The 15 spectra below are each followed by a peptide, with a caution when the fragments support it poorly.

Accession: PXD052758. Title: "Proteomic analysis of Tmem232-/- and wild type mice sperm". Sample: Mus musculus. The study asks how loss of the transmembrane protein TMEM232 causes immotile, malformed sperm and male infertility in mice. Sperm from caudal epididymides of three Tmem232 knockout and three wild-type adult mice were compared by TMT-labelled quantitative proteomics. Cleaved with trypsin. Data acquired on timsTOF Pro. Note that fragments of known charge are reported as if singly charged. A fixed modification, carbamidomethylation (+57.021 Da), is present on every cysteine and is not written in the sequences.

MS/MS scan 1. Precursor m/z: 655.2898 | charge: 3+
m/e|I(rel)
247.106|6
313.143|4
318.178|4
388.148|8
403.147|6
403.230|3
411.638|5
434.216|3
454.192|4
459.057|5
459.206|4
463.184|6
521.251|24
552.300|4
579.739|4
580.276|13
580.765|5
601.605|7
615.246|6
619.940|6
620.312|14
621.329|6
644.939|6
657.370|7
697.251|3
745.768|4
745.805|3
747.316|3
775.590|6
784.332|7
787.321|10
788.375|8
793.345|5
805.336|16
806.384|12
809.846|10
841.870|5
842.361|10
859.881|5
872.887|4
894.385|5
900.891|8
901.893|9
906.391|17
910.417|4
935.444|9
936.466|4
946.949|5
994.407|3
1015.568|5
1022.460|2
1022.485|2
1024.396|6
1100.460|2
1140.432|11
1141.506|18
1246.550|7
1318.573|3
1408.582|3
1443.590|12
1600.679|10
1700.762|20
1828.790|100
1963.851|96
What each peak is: 434.216 = y3, 521.251 = y4, 620.312 = y5, 806.384 = y6, 935.444 = y7, 1022.460 = y8, 580.276 = y9 2+, 1246.550 = y10, 745.805 = y12 2+, 809.846 = y13 2+, 900.891 = y15 2+, 247.106 = b2, 805.336 = b7, 579.739 = b10 2+, 1443.590 = b12, 788.375 = y6-H2O, 459.206 = y7-H2O 2+, 1141.506 = y9-H2O, 1600.679 = y13-H2O, 1700.762 = y14-NH3, 787.321 = b7-H2O, 463.184 = b8-NH3 2+, 1140.432 = b10-H2O, 318.178 = a3, 1963.851 = parent
Peptide matches:
1) YT[Dehydrated]VQDESHSEWVSCVR (fairly high, 85%)
2) something unlisted (very low, 15%)
Molecular formula: C84H122N24O29S; Bonds covered: 12 of 15; From protein: Small ribosomal subunit protein RACK1 (Rack1, P68040); Neutral mass: 1962.848 Da

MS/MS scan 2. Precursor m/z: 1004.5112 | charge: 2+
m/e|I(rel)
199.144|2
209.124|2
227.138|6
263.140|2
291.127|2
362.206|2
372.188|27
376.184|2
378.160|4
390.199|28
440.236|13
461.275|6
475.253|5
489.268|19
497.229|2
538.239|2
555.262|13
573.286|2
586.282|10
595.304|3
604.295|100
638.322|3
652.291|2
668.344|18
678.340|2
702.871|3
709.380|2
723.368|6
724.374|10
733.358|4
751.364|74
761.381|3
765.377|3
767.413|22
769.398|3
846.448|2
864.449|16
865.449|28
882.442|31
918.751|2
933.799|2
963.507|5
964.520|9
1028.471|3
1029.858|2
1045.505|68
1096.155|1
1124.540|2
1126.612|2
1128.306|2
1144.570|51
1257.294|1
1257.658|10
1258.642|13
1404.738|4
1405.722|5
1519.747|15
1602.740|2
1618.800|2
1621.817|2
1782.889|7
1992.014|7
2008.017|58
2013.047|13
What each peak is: 440.236 = y3, 555.262 = y4, 668.344 = y5, 767.413 = y6, 882.442 = y7, 1045.505 = y8, 1144.570 = y9, 1257.658 = y10, 1404.738 = y11, 702.871 = y11 2+, 1519.747 = y12, 1618.800 = y13, 227.138 = b2, 390.199 = b3, 489.268 = b4, 604.295 = b5, 751.364 = b6, 864.449 = b7, 963.507 = b8, 538.239 = y4-NH3, 1028.471 = y8-NH3, 209.124 = b2-H2O, 372.188 = b3-H2O, 586.282 = b5-H2O, 733.358 = b6-H2O, 846.448 = b7-H2O, 199.144 = a2, 362.206 = a3, 461.275 = a4, 723.368 = a6, 2008.017 = parent, 263.140 = internal-YV, 376.184 = internal-DFL, 475.253 = internal-VDFL
Peptide matches:
1) [Delta:H(2)C(2)]-VTYVDFLVYDVLDQHR (fairly high, 90%)
Bonds covered: 12 of 15; From protein: Glutathione S-transferase Mu 2 (Gstm2, P15626); Neutral mass: 2007.008 Da

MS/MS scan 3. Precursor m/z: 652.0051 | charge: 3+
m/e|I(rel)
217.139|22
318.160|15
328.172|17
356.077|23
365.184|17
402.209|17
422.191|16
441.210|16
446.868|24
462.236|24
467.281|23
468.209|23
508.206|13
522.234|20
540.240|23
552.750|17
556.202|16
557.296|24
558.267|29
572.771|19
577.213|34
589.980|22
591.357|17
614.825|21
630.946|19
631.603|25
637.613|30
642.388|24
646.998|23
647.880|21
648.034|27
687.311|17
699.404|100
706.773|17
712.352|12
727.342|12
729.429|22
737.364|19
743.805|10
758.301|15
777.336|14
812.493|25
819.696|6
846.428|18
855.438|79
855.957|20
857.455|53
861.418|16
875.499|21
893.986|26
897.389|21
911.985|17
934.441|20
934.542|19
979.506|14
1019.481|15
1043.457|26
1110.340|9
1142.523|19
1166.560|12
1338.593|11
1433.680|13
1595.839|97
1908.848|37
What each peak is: 642.388 = y6, 699.404 = y7, 812.493 = y8, 1595.839 = y14, 855.438 = y15 2+, 911.985 = y16 2+, 522.234 = b4, 1043.457 = b8, 1142.523 = b9, 846.428 = y15-H2O 2+, 897.389 = b7-NH3, 217.139 = a2, 508.206 = internal-E[Cation:Na]QEV
Peptide matches:
1) MLNYIEQEVIGPDGLIK, carrying a sodium ion in place of a proton (+21.982 Da) at an undetermined site (fairly high, 90%)
From protein: Ropporin-1 (Ropn1, Q9ESG2); Neutral mass: 1952.993 Da

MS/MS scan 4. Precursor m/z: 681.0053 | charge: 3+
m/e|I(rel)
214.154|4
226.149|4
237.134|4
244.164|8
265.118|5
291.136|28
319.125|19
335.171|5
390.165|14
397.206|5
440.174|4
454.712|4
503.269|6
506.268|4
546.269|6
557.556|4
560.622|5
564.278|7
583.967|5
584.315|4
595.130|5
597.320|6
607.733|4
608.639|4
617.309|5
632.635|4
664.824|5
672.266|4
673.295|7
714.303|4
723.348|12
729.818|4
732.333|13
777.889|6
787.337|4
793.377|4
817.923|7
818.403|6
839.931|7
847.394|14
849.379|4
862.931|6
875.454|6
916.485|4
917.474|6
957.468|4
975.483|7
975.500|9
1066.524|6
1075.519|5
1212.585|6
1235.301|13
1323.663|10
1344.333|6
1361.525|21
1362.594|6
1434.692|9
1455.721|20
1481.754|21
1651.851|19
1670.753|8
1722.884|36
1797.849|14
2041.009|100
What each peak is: 244.164 = y2, 847.394 = y7, 975.500 = y8, 1455.721 = y12, 777.889 = y13 2+, 1651.851 = y14, 1722.884 = y15, 319.125 = b2, 390.165 = b3, 723.348 = b6, 1066.524 = b9, 1323.663 = b11, 1797.849 = b15, 957.468 = y8-H2O, 817.923 = y14-NH3 2+, 917.474 = y16-H2O 2+, 291.136 = a2, 2041.009 = parent, 397.206 = internal-EAPV, 564.278 = internal-PVHTE
Peptide matches:
1) [Delta:H(2)C(2)]-YEAPVHTEIKECEGKPK (fairly high, 85%)
2) something unlisted (very low, 15%)
Bonds covered: 9 of 16; From protein: WAP four-disulfide core domain 10 (Wfdc10, Q09TK5); Neutral mass: 2039.994 Da

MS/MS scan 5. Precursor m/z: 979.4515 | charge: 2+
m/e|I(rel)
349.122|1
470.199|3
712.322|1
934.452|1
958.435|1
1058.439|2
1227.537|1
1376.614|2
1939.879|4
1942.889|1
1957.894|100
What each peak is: 470.199 = y3, 712.322 = y5, 1227.537 = y10, 1957.894 = parent
Peptide matches:
1) NLDSTTVAVHGEEIYCK and a sodium ion in place of a proton (+21.982 Da), position not fixed by the fragments (low, 40%)
2) something unlisted (low, 60%)
Neutral mass: 1956.888 Da

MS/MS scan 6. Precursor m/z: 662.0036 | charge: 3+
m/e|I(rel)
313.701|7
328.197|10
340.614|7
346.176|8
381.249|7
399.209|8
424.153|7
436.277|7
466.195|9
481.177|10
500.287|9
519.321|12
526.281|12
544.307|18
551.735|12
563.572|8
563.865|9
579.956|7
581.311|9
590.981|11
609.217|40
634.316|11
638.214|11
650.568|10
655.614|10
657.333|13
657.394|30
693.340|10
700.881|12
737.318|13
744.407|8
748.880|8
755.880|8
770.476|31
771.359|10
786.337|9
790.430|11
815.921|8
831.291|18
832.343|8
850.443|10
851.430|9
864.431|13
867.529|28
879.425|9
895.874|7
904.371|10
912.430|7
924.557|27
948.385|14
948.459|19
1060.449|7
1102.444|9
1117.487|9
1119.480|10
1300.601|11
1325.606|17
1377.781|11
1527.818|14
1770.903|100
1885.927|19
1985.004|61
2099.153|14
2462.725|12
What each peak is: 544.307 = y5, 657.394 = y6, 770.476 = y7, 867.529 = y8, 924.557 = y9, 519.321 = y10 2+, 1377.781 = y14, 850.443 = y17 2+, 1770.903 = y18, 832.343 = b9, 1060.449 = b11, 1117.487 = b12, 328.197 = y3-H2O, 744.407 = y15-H2O 2+, 381.249 = internal-LGPL
Peptide matches:
1) VNAGDQPGADLGPLITPQAK, carrying a sodium ion in place of a proton (+21.982 Da) at an undetermined site (fairly high, 90%)
From protein: Methylmalonate-semialdehyde/malonate-semialdehyde dehydrogenase [acylating], mitochondrial (Aldh6a1, Q9EQ20); Neutral mass: 1982.989 Da

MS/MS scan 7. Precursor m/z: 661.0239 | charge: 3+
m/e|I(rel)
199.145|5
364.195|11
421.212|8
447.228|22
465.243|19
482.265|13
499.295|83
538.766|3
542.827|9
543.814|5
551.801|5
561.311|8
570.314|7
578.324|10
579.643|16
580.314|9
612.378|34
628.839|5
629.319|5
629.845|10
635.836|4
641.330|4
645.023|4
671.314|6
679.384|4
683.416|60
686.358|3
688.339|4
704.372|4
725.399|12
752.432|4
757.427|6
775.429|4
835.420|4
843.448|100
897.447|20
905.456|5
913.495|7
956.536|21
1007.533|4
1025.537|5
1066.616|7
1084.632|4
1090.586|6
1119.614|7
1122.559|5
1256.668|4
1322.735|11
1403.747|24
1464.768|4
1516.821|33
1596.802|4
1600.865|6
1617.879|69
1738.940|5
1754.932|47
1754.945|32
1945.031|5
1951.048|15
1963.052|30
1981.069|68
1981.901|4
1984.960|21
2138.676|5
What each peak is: 499.295 = y4, 612.378 = y5, 683.416 = y6, 843.448 = y7, 956.536 = y8, 1084.632 = y9, 542.827 = y9 2+, 1256.668 = y11, 628.839 = y11 2+, 1403.747 = y12, 1516.821 = y13, 1617.879 = y14, 1754.932 = y15, 364.195 = b3, 465.243 = b4, 578.324 = b5, 725.399 = b6, 897.447 = b8, 1025.537 = b9, 482.265 = y4-NH3, 1600.865 = y14-NH3, 447.228 = b4-H2O, 1007.533 = b9-H2O, 561.311 = b10-NH3 2+, 641.330 = b11-NH3 2+, 1464.768 = b13-H2O, 199.145 = a2, 1981.069 = parent
Peptide matches:
1) [Delta:H(2)C(2)]-SLHTLFGDKLCAIPNLR (medium, 80%)
2) something unlisted (very low, 20%)
Neutral mass: 1980.050 Da

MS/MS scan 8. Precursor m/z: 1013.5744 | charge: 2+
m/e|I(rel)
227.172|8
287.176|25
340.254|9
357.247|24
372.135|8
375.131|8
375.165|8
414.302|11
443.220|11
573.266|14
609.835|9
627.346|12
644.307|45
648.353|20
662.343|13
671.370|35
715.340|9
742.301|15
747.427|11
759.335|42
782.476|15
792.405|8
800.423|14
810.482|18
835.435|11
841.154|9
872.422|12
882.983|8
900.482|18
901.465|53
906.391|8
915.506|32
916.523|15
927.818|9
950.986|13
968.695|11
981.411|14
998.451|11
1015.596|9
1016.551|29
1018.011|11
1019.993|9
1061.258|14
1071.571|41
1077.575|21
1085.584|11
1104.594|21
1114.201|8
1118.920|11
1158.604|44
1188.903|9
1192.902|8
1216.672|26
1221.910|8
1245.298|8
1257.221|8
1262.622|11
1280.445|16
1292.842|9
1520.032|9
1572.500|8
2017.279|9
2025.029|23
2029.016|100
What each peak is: 648.353 = y5, 747.427 = y6, 915.506 = y8, 1016.551 = y9, 1216.672 = y11, 900.482 = y17 2+, 227.172 = b2, 340.254 = b3, 810.482 = b8, 1085.584 = y10-H2O, 835.435 = y16-NH3 2+, 782.476 = a8
Peptide matches:
1) LIIGQN[Deamidated]GILSTPAVSCIIR (medium, 70%)
2) something unlisted (very low, 30%)
Neutral mass: 2025.134 Da

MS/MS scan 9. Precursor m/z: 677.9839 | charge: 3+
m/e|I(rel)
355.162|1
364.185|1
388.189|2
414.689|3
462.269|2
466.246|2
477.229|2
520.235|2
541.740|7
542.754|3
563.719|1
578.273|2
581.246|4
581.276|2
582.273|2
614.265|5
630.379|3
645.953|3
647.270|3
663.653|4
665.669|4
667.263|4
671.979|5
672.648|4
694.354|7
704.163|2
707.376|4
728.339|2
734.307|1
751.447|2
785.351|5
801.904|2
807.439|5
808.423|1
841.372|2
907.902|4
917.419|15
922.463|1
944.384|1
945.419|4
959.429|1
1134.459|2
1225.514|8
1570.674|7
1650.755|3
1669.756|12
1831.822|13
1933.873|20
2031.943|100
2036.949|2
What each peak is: 466.246 = y3, 581.276 = y4, 694.354 = y5, 807.439 = y6, 922.463 = y7, 785.351 = y12 2+, 1831.822 = y14, 364.185 = b3, 1225.514 = b10, 1650.755 = y13-H2O, 907.902 = y14-NH3 2+, 671.979 = parent-H2O 3+, 2031.943 = parent
Peptide matches:
1) VTYVDFLAYDILDQYR, carrying a calcium ion in place of two protons (+37.947 Da) at an undetermined site (fairly high, 90%)
Neutral mass: 2030.930 Da

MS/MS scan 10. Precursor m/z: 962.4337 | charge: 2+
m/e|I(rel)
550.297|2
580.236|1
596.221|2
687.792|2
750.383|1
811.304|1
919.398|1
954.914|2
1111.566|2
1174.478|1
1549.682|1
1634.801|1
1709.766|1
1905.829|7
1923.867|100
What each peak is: 550.297 = y5, 750.383 = y7, 811.304 = b7, 1174.478 = b10, 687.792 = b12 2+, 1923.867 = parent
Peptide matches:
1) [Delta:H(2)C(2)]-HMNADTDYSIAEAAFNK (very low, 30%)
2) something unlisted (medium, 70%)
Neutral mass: 1922.853 Da

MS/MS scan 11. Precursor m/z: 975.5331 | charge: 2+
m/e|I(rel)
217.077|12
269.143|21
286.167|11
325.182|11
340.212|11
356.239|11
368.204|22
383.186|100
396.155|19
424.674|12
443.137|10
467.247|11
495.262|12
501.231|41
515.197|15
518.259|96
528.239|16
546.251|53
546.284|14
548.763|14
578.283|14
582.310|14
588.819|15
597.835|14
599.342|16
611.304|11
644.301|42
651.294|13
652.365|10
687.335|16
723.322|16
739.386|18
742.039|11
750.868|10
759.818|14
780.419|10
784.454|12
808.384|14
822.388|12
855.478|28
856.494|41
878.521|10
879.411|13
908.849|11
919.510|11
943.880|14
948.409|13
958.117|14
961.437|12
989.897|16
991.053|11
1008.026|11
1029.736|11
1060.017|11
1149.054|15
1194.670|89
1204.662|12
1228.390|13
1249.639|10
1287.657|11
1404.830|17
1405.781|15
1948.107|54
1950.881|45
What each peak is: 855.478 = y8, 1194.670 = y11, 597.835 = y11 2+, 1404.830 = y13, 784.454 = y14 2+, 269.143 = b2, 383.186 = b3, 546.251 = b4, 1249.639 = b11, 528.239 = b4-H2O, 518.259 = a4, 652.365 = internal-PNDVLL
Peptide matches:
1) [Delta:H(2)C(2)]-LENYPIPELGPNDVLLK (very low, 35%)
2) something unlisted (medium, 65%)
Neutral mass: 1949.052 Da

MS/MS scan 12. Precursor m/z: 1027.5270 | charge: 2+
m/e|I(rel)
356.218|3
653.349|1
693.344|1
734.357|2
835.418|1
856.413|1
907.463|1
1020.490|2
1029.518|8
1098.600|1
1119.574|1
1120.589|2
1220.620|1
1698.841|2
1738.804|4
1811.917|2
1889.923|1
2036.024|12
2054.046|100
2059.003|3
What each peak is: 1698.841 = y14, 1811.917 = y15, 356.218 = b3, 693.344 = b6, 856.413 = b7, 1889.923 = b16-H2O, 2054.046 = parent
Peptide matches:
1) EIIVTDYTPQNLQELQK + a sodium ion in place of a proton (+21.982 Da) (site open) (low, 40%)
2) something unlisted (low, 60%)
Neutral mass: 2053.039 Da

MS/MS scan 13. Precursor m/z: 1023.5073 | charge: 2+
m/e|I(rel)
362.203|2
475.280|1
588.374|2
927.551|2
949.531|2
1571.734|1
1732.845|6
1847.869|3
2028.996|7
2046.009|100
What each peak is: 362.203 = y3, 588.374 = y5, 927.551 = y8, 1732.845 = y15, 1847.869 = y16, 1571.734 = b14, 2046.009 = parent
Peptide matches:
1) VVDGSFFSEEPLELLSQK and a sodium ion in place of a proton (+21.982 Da), position not fixed by the fragments (low, 40%)
2) something unlisted (low, 60%)
Neutral mass: 2045.000 Da

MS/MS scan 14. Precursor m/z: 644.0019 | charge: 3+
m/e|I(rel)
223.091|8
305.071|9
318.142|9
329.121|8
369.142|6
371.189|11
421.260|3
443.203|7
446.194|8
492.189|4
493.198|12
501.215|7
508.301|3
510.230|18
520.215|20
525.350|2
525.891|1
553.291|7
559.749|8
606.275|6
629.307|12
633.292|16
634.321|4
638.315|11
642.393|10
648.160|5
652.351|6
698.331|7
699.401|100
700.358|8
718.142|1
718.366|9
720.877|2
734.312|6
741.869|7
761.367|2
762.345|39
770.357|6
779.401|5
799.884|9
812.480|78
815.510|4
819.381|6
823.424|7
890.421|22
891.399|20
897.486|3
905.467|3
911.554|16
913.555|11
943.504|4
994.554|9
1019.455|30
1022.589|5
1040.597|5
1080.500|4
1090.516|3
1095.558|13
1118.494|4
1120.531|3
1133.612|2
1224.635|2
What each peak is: 642.393 = y6, 699.401 = y7, 812.480 = y8, 911.554 = y9, 1040.597 = y10, 762.345 = b6, 890.421 = b7, 1019.455 = b8, 1022.589 = y10-H2O, 520.215 = b4-H2O, 369.142 = internal-E[Dehydrated]QE
Peptide matches:
1) M[Oxidation]LNYIE[Dehydrated]QEVIGPDGLIK (very low, 25%)
2) something unlisted (medium, 75%)
Neutral mass: 1928.984 Da

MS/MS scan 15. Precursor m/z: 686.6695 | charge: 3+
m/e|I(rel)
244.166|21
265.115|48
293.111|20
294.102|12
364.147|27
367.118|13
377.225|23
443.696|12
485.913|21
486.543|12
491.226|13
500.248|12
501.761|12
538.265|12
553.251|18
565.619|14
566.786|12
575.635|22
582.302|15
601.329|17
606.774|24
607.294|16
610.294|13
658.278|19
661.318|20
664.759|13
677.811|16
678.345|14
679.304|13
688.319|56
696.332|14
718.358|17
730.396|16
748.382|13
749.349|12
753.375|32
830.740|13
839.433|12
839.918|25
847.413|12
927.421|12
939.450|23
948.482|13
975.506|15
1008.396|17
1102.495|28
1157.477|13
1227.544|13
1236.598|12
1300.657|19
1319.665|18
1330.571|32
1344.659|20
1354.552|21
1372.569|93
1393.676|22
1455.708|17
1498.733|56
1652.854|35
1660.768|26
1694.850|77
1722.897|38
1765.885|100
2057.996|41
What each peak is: no assignments
Peptide matches: no peptide assigned
Neutral mass: 2056.987 Da